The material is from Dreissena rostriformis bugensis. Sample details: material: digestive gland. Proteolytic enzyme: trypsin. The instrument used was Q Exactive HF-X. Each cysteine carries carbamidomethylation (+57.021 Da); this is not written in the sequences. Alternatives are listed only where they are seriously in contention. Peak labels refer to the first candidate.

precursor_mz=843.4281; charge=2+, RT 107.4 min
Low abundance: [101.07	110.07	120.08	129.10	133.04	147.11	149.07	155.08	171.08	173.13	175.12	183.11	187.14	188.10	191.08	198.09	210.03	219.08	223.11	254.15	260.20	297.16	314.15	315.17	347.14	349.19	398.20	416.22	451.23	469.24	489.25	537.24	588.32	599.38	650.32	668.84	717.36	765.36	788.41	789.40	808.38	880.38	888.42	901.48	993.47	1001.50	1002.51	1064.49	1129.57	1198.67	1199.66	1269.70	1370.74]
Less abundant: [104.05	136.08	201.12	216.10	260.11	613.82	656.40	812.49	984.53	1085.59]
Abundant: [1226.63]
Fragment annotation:
y1 +R: 175.12
y3 +WQ: 489.25
y4 +V: 588.32
y5 +E: 717.36
y6 +A: 788.41
y7 +L: 901.48
y10 +GGN: 1129.57
y11 +P: 1226.63
y11(2+): 613.82
b2 +IS: 201.12
y12-H2O(2+): 668.84
b2-H2O: 183.11
b3-H2O: 314.15
a2: 173.13
internal SMQ: 347.14
immonium Q: 101.07
immonium M: 104.05
Best match: ISMQPGGNLAEVWQR
Estimated probability: 99%
Chemical formula: C73H116N22O22S | Mass error: +3.6 ppm | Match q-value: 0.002 | From protein: Arginine kinase (DPMN_052597, A0A9D4CLS7)